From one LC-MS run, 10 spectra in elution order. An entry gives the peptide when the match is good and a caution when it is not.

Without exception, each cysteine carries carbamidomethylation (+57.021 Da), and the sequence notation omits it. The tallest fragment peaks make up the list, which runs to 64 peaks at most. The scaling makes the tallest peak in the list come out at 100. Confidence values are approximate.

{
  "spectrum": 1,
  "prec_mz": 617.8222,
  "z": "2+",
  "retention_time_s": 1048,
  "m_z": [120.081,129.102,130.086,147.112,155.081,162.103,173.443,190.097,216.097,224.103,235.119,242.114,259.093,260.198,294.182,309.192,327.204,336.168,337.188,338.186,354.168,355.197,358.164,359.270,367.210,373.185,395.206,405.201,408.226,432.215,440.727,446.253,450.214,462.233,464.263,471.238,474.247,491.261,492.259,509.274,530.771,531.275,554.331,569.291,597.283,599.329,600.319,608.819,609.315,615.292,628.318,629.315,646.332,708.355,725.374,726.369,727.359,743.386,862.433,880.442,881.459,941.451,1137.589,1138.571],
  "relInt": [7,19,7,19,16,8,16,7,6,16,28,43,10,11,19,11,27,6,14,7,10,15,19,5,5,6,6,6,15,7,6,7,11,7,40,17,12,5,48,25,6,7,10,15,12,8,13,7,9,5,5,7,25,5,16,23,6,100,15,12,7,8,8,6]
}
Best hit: PGSIHPHTNFK
Estimated probability: 99%
Monoisotopic mass: 1233.6255 Da
Error: +3.6 ppm
Explained intensity: 79%
Bonds covered: 10 of 10
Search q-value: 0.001
Annotated peaks: 147.112 y1 +K, 294.182 y2 +F, 408.226 y3 +N, 509.274 y4 +T, 646.332 y5 +H, 743.386 y6 +P, 880.442 y7 +H, 440.727 y7^2, 1137.589 y10 +GSI, 569.291 y10^2, 155.081 b2 +PG, 242.114 b3 +S, 355.197 b4 +I, 492.259 b5 +H, 726.369 b7 +PH, 941.451 b9 +TN, 471.238 b9^2, 129.102 y1-H2O, 130.086 y1-NH3, 491.261 y4-H2O, 628.318 y5-H2O, 629.315 y5-NH3, 725.374 y6-H2O, 862.433 y7-H2O, 432.215 y7-NH3^2, 224.103 b3-H2O, 337.188 b4-H2O, 474.247 b5-H2O, 708.355 b7-H2O, 405.201 b8-H2O^2, 462.233 b9-H2O^2, 327.204 a4, 464.263 a5, 608.819 precursor-H2O^2, 609.315 precursor-NH3^2, 216.097 TN internal, 235.119 HP internal, 336.168 PHT internal, 395.206 GSIH internal, 450.214 PHTN internal, 597.283 PHTNF internal, 120.081 imm(F)

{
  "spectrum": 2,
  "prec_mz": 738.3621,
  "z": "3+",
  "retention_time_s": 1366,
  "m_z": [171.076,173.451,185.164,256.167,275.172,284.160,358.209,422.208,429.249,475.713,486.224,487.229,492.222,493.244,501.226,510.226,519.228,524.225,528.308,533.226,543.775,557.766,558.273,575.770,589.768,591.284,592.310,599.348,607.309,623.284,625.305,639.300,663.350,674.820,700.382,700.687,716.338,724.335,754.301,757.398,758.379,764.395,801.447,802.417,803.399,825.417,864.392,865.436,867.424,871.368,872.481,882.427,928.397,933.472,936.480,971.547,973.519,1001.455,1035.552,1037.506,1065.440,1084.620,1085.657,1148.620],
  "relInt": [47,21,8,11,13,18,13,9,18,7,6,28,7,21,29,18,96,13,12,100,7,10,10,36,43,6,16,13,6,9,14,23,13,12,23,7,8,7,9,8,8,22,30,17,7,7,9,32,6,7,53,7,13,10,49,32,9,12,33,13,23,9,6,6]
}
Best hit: (+42.01)-SGLSDHTMGHLVATTAVAM(+15.99)GAK
Estimated probability: 25%
Annotated peaks: 275.172 y3 +GAK, 422.208 y4 +M(+15.99), 493.244 y5 +A, 592.310 y6 +V, 663.350 y7 +A, 764.395 y8 +T, 865.436 y9 +T, 936.480 y10 +A, 1035.552 y11 +V, 1148.620 y12 +L, 871.368 b8, 928.397 b9 +G, 1065.440 b10 +H, 533.226 b10^2, 589.768 b11^2 +L, 639.300 b12^2 +V, 674.820 b13^2 +A, 358.209 y4-CH4SO, 429.249 y5-CH4SO, 599.348 y7-CH4SO, 801.447 y9-CH4SO, 872.481 y10-CH4SO, 971.547 y11-CH4SO, 524.225 b10-H2O^2, 716.338 b14-H2O^2

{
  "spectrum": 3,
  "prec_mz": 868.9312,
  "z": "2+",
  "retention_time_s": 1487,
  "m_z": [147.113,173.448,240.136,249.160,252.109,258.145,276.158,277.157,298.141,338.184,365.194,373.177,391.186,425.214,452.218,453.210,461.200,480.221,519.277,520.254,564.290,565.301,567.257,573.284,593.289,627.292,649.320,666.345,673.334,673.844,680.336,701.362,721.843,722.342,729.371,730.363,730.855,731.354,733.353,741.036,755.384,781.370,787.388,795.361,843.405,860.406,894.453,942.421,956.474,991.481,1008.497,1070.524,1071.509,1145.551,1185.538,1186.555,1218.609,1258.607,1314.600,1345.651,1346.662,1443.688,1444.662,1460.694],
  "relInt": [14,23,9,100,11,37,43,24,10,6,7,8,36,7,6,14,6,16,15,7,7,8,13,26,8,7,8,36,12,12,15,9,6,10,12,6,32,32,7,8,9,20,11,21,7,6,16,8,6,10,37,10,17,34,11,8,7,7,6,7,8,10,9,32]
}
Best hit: YIN(+0.98)SIHNLDFKDEK
Estimated probability: 98%
Monoisotopic mass: 1735.8417 Da
Error: +3.5 ppm
Explained intensity: 77%
Bonds covered: 12 of 13
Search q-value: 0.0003
Annotated peaks: 147.113 y1 +K, 276.158 y2 +E, 391.186 y3 +D, 519.277 y4 +K, 666.345 y5 +F, 781.370 y6 +D, 894.453 y7 +L, 1008.497 y8 +N, 1145.551 y9 +H, 573.284 y9^2, 1345.651 y11 +SI, 673.334 y11^2, 1460.694 y12 +N(+0.98), 730.855 y12^2, 787.388 y13^2 +I, 277.157 b2 +YI, 729.371 b6, 843.405 b7 +N, 956.474 b8 +L, 1071.509 b9 +D, 1346.662 b11 +FK, 673.844 b11^2, 731.354 b12^2 +D, 258.145 y2-H2O, 373.177 y3-H2O, 649.320 y5-NH3, 991.481 y8-NH3, 721.843 y12-H2O^2, 461.200 b4-H2O, 1443.688 b12-H2O, 1444.662 b12-NH3, 722.342 b12-H2O^2, 249.160 a2, 701.362 a6, 860.406 precursor-NH3^2, 252.109 HN internal, 338.184 SIH internal, 365.194 IHN internal, 453.210 N(+0.98)SIH internal, 480.221 HNLD internal

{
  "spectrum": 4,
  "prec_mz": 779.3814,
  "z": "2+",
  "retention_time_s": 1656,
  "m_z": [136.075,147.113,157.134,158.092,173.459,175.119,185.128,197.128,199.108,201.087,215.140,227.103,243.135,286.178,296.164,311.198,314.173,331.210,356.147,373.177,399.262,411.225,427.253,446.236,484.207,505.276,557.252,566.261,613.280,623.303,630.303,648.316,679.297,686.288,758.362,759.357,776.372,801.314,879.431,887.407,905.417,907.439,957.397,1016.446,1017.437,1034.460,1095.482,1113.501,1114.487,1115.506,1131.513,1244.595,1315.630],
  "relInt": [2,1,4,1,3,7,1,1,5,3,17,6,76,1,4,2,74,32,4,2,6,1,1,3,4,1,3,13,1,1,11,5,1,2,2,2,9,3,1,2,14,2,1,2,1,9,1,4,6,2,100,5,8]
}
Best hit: LEALPEEQW(+15.99)DGVR
Estimated probability: 90%
Monoisotopic mass: 1556.7471 Da
Error: +0.7 ppm
Explained intensity: 95%
Bonds covered: 10 of 12
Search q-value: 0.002
Annotated peaks: 175.119 y1 +R, 331.210 y3 +GV, 446.236 y4 +D, 648.316 y5 +W(+15.99), 776.372 y6 +Q, 905.417 y7 +E, 1034.460 y8 +E, 1131.513 y9 +P, 566.261 y9^2, 1244.595 y10 +L, 1315.630 y11 +A, 243.135 b2 +LE, 314.173 b3 +A, 427.253 b4 +L, 158.092 y1-NH3, 630.303 y5-H2O, 758.362 y6-H2O, 887.407 y7-H2O, 1016.446 y8-H2O, 1017.437 y8-NH3, 1113.501 y9-H2O, 1114.487 y9-NH3, 557.252 y9-H2O^2, 296.164 b3-H2O, 215.140 a2, 286.178 a3, 399.262 a4, 157.134 AL-CO internal, 185.128 AL internal, 199.108 PE-CO internal, 201.087 EA internal, 227.103 PE internal, 356.147 PEE internal, 411.225 EALP internal, 484.207 PEEQ internal, 801.314 PEEQW(+15.99)D internal

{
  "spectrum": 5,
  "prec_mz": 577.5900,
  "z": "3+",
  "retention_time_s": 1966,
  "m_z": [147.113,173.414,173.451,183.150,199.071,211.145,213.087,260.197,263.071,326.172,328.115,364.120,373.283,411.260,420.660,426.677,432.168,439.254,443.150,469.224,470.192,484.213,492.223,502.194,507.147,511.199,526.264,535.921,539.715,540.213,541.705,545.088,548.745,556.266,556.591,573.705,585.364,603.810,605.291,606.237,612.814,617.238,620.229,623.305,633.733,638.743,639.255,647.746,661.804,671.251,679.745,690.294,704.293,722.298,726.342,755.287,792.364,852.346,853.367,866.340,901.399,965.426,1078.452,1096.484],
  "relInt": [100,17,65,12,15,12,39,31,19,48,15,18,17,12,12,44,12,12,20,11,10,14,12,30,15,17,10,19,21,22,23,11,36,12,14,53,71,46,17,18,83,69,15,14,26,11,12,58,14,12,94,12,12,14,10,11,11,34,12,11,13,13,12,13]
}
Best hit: M(+15.99)DEDPLLYDPDIIK with a calcium ion in place of two protons (+37.947 Da); the site is not settled
Estimated probability: 90%
Annotated peaks: 147.113 y1 +K, 260.197 y2 +I, 373.283 y3 +I, 623.305 y5 +PD(+37.95), 901.399 y7 +YD, 612.814 y10^2 +PLL, 792.364 y13^2 +DED, 263.071 b2 +M(+15.99)D, 507.147 b4 +ED, 605.291 y5-H2O, 603.810 y10-H2O^2, 726.342 y12-NH3^2, 199.071 b2-CH4SO, 328.115 b3-CH4SO, 364.120 a3, 326.172 DPL internal, 439.254 DPLL internal

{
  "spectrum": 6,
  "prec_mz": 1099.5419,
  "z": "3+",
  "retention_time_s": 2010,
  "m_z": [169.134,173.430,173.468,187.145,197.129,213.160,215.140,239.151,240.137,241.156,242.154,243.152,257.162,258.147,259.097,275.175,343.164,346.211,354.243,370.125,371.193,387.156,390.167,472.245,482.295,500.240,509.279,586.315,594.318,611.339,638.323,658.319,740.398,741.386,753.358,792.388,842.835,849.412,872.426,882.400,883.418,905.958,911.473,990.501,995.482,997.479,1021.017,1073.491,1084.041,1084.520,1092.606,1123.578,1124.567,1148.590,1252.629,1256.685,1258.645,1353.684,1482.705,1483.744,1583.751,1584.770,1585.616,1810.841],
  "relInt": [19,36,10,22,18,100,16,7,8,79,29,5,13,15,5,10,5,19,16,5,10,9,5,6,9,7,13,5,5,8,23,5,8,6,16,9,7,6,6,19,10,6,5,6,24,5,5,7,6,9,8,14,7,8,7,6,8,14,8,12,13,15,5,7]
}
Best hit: (+26.02)-TIIQEEFDKGALDNLTETEKLEDEYAQK
Estimated probability: 85%
Monoisotopic mass: 3295.5984 Da
Error: +1.7 ppm
Explained intensity: 66%
Bonds covered: 20 of 27
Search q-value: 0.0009
Annotated peaks: 275.175 y2 +QK, 346.211 y3 +A, 509.279 y4 +Y, 638.323 y5 +E, 753.358 y6 +D, 882.400 y7 +E, 995.482 y8 +L, 1123.578 y9 +K, 1252.629 y10 +E, 1353.684 y11 +T, 1482.705 y12 +E, 1583.751 y13 +T, 792.388 y13^2, 905.958 y15^2 +NL, 1084.041 y19^2, 241.156 b2 +(+26.02)-TI, 354.243 b3 +I, 482.295 b4 +Q, 611.339 b5 +E, 740.398 b6 +E, 1258.645 b11, 257.162 y2-H2O, 258.147 y2-NH3, 594.318 b5-NH3, 213.160 a2, 187.145 LT-CO internal, 215.140 LT internal, 242.154 IQ internal, 259.097 EE internal, 343.164 LDN internal, 387.156 QEE internal, 500.240 IQEE internal

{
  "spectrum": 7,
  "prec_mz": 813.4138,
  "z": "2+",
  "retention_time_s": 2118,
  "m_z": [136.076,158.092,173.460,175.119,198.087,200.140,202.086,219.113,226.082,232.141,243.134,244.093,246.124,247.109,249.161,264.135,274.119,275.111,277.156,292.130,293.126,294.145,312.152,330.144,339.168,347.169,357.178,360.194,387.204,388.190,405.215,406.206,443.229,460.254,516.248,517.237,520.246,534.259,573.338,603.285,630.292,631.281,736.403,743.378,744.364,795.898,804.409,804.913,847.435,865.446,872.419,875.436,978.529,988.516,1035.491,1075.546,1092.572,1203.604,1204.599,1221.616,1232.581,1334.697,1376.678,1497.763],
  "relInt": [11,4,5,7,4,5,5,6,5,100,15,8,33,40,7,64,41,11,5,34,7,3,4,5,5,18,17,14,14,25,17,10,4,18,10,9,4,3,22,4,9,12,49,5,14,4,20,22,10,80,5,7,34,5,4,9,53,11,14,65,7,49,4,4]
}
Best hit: QYIENIEYLLN(+0.98)GR
Estimated probability: 99%
Monoisotopic mass: 1624.8097 Da
Error: +2.1 ppm
Explained intensity: 86%
Bonds covered: 12 of 12
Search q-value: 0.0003
Annotated peaks: 175.119 y1 +R, 232.141 y2 +G, 347.169 y3 +N(+0.98), 460.254 y4 +L, 573.338 y5 +L, 736.403 y6 +Y, 865.446 y7 +E, 978.529 y8 +I, 1092.572 y9 +N, 1221.616 y10 +E, 1334.697 y11 +I, 1497.763 y12 +Y, 292.130 b2 +QY, 405.215 b3 +I, 534.259 b4 +E, 158.092 y1-NH3, 330.144 y3-NH3, 443.229 y4-NH3, 360.194 y6-NH3^2, 847.435 y7-H2O, 1075.546 y9-NH3, 1203.604 y10-H2O, 1204.599 y10-NH3, 274.119 b2-H2O, 387.204 b3-H2O, 388.190 b3-NH3, 516.248 b4-H2O, 517.237 b4-NH3, 630.292 b5-H2O, 631.281 b5-NH3, 743.378 b6-H2O, 744.364 b6-NH3, 872.419 b7-H2O, 1035.491 b8-H2O, 1376.678 b11-H2O, 264.135 a2, 804.409 precursor-H2O^2, 226.082 EN-H2O internal, 243.134 IE internal, 244.093 EN internal, 249.161 YI-CO internal, 277.156 YI internal, 339.168 IEN-H2O internal, 357.178 IEN internal, 520.246 YIEN internal, 136.076 imm(Y), 804.913 precursor-H2O^2 13C

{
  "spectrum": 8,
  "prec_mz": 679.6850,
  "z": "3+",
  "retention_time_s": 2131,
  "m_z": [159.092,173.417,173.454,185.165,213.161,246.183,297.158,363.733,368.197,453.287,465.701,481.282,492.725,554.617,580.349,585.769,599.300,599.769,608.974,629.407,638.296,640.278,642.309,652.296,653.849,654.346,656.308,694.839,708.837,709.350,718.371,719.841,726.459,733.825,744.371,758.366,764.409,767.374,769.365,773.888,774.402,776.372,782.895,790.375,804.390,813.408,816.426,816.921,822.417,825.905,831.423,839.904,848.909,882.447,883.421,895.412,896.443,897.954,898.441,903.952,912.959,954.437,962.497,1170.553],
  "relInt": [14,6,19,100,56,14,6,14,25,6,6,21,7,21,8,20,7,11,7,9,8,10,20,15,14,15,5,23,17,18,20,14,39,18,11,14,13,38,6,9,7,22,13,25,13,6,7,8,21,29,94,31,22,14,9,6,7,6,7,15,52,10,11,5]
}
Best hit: LVYPEEGSVWLPGAAAIVK + a calcium ion in place of two protons (+37.947 Da) (site open)
Estimated probability: 40%
Annotated peaks: 246.183 y2 +VK, 629.407 y7, 726.459 y8 +P, 363.733 y8^2, 718.371 y14^2, 782.895 y15^2 +E, 831.423 y16^2 +P, 554.617 y16^3, 912.959 y17^2 +Y, 608.974 y17^3, 962.497 y18^2 +V, 213.161 b2 +LV, 773.888 y15-H2O^2, 822.417 y16-H2O^2, 903.952 y17-H2O^2, 185.165 a2, 297.158 PGAA internal, 368.197 PGAAA internal, 481.282 PGAAAI internal, 159.092 imm(W)

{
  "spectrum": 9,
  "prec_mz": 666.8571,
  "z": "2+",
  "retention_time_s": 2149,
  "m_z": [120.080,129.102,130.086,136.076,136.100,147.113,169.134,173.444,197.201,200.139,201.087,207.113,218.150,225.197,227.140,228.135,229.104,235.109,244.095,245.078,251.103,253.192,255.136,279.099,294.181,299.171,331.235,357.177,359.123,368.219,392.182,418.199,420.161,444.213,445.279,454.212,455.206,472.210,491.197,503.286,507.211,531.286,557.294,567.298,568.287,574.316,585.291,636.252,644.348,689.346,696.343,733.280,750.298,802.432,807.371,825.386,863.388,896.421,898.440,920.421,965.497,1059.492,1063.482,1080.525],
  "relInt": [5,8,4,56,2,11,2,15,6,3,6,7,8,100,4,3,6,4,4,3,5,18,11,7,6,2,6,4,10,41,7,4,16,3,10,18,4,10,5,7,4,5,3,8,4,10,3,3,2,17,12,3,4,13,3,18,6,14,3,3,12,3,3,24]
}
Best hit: (+26.02)-LLDYIDENLAK
Estimated probability: 85%
Monoisotopic mass: 1331.6973 Da
Error: +1.8 ppm
Explained intensity: 64%
Bonds covered: 9 of 10
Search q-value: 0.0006
Annotated peaks: 147.113 y1 +K, 218.150 y2 +A, 331.235 y3 +L, 445.279 y4 +N, 574.316 y5 +E, 689.346 y6 +D, 802.432 y7 +I, 965.497 y8 +Y, 1080.525 y9 +D, 253.192 b2 +(+26.02)-LL, 368.219 b3 +D, 531.286 b4 +Y, 129.102 y1-H2O, 130.086 y1-NH3, 200.139 y2-H2O, 557.294 y5-NH3, 225.197 a2, 503.286 a4, 228.135 NL internal, 244.095 EN internal, 245.078 DE internal, 251.103 DY-CO internal, 279.099 DY internal, 299.171 NLA internal, 357.177 ENL internal, 359.123 DEN internal, 392.182 LDY internal, 507.211 DYID internal, 136.076 imm(Y)

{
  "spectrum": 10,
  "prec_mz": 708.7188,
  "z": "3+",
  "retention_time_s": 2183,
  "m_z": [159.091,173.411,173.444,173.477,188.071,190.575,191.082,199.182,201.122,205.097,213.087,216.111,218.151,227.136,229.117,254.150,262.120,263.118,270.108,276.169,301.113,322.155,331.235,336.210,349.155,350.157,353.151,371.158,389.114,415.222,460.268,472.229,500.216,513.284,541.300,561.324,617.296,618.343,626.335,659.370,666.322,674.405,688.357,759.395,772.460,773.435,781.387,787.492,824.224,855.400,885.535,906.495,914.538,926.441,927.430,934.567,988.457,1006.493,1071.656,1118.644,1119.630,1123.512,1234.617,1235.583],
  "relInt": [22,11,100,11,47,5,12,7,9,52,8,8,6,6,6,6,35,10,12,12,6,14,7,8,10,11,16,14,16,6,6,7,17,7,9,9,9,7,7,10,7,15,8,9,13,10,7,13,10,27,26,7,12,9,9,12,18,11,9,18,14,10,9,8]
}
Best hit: (+26.02)-GGETFVFKNPSFLITELAK
Estimated probability: 90%
Monoisotopic mass: 2123.1303 Da
Error: +2.0 ppm
Explained intensity: 20%
Bonds covered: 11 of 18
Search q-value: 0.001
Annotated peaks: 218.151 y2 +AK, 331.235 y3 +L, 460.268 y4 +E, 561.324 y5 +T, 674.405 y6 +I, 787.492 y7 +L, 934.567 y8 +F, 1118.644 y10 +PS, 270.108 b3 +(+26.02)-GGE, 371.158 b4 +T, 617.296 b6 +FV, 1006.493 b9 +FKN, 201.122 y2-NH3, 353.151 b4-H2O, 500.216 b5-H2O

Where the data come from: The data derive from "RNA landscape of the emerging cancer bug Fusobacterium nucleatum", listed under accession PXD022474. The analysed material came from Fusobacterium nucleatum subsp. nucleatum ATCC 23726. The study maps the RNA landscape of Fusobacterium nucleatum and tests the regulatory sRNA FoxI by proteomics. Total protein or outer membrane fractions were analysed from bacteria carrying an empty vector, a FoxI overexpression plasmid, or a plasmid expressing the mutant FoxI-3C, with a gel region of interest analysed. Recorded for this sample: strain: ATCC 23726. The enzyme used for digestion was trypsin. Fragmentation: HCD; instrument: Orbitrap Fusion.